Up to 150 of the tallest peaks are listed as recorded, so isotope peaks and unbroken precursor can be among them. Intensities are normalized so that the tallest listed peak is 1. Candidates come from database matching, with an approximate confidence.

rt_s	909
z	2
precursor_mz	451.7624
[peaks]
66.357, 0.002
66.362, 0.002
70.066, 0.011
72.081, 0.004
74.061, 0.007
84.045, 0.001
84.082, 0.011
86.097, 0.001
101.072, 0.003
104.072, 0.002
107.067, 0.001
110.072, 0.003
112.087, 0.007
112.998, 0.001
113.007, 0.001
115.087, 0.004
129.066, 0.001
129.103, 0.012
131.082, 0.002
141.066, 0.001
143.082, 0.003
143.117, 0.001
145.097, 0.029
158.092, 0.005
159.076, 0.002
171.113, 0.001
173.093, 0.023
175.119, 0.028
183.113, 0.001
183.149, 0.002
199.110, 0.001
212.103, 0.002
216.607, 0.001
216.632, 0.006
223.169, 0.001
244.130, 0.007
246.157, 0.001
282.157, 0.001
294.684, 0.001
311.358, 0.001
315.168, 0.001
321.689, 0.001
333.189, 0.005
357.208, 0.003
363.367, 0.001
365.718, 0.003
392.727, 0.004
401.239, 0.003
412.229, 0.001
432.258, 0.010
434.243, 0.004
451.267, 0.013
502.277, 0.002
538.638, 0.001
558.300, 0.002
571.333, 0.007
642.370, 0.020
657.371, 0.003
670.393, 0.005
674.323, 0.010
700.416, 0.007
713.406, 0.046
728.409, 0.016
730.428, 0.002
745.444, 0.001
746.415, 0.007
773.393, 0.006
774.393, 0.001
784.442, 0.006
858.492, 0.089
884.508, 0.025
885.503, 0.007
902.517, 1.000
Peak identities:
- y1 +R, 175.119
- y2 +A, 246.157
- y3 +S, 333.189
- y4 +V, 432.258
- y4^2, 216.632
- y5^2 +R, 294.684
- y7 +AA, 730.428
- y7^2, 365.718
- y8^2 +A, 401.239
- b2 +TA, 173.093
- b3 +A, 244.130
- b4 +A, 315.168
- b7 +RVS, 657.371
- b8 +A, 728.409
- y1-NH3, 158.092
- y5-NH3, 571.333
- y6-NH3, 642.370
- y6-NH3^2, 321.689
- y7-NH3, 713.406
- y7-NH3^2, 357.208
- y8-NH3, 784.442
- y8-NH3^2, 392.727
- a1, 74.061
- a2, 145.097
- precursor, 902.517
- immonium V, 72.081
- immonium R-NH3, 112.087
First choice: TAAARVSAR [fairly high]
PTMs: none | Calculated mass: 901.5094 Da | Explained intensity: 83% | Cleavages seen: 8 of 8 | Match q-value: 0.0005 | Source protein: Putative peripheral benzodiazepine receptor-related protein (TSPO, B1AH88) | Protein positions: 71-79 | Taxon: Homo sapiens | Observed mass: 901.510 Da | Order not shown by the fragments: none

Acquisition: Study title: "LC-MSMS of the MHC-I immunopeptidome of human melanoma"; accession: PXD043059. Sample source (organism): Homo sapiens. Recorded for this sample: extract: MHC class I immunoprecipitated peptides. Prep note: protease digestion skipped. MS/MS acquired on orbitrap.